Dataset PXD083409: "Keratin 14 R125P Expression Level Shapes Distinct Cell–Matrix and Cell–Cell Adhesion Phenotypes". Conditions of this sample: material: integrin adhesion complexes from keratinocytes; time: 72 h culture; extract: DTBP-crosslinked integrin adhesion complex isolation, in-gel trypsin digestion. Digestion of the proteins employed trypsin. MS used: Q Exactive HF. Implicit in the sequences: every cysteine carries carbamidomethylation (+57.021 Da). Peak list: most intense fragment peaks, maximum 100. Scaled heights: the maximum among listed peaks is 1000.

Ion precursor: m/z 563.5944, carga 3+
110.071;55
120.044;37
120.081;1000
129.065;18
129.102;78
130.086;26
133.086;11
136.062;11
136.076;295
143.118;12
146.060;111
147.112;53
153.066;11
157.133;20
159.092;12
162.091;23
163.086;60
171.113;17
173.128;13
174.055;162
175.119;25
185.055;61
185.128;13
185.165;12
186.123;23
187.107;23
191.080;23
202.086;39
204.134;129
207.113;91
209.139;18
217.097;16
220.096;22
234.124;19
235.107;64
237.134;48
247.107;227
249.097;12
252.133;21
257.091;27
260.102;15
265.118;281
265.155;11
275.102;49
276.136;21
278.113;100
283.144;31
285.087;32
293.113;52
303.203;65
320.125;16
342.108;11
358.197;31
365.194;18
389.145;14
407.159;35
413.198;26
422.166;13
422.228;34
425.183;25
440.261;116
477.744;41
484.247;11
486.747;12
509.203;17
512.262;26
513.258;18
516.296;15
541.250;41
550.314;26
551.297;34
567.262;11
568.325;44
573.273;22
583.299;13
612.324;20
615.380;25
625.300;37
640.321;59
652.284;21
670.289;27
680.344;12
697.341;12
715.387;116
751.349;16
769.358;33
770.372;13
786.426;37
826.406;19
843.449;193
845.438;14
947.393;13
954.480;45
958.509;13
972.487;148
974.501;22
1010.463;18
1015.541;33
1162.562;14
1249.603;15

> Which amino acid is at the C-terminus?
K = lysine.

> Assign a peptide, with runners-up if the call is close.
EYFSW[+3.9949]EGAFQHVGK (90%)

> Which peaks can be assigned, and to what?
120.081 is imm(F) | 136.076 is imm(Y) | 265.118 is a2+ | 843.449 is y8+ | 972.487 is y9+ | 204.134 is y2+ | 715.387 is y6+ | 440.261 is y4+ | 278.113 is internal-SW[+3.9949] | 207.113 is internal-FS-CO | 129.102 is y1-H2O+ | 303.203 is y3+ | 235.107 is internal-FS | 110.071 is imm(H) | 147.112 is y1+ | 293.113 is b2+ | 275.102 is b2-H2O+ | 237.134 is internal-HV | 954.480 is y9-H2O+ | 568.325 is y5+ | 477.744 is y9-H2O++ | 786.426 is y7+ | 625.300 is y11++ | 407.159 is internal-SW[+3.9949]E | 422.228 is y8++ | 551.297 is y5-NH3+ | 358.197 is y6++ | 130.086 is y1-NH3+ | 512.262 is internal-FQHV | 425.183 is internal-FSW[+3.9949] | 186.123 is y2-H2O+ | 187.107 is y2-NH3+ | 573.273 is y10-NH3++ | 276.136 is internal-FQ | 209.139 is internal-HV-CO | 129.065 is internal-GA | 365.194 is internal-QHV | 509.203 is b4-H2O+ | 320.125 is internal-W[+3.9949]E | 217.097 is internal-FS-H2O | 1249.603 is y11+ | 260.102 is internal-SW[+3.9949]-H2O | 1162.562 is y10+ | 389.145 is internal-SW[+3.9949]E-H2O | 422.166 is b3-H2O+ | 486.747 is y9++ | 159.092 is imm(W)

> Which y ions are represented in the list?
y1, y2, y3, y4, y5, y6, y7, y8, y9, y10 and y11.

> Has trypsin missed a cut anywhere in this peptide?
Missed sites: 0.

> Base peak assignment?
The signal at m/z 120.081 is annotated imm(F): the immonium ion of phenylalanine.

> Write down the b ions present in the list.
b2.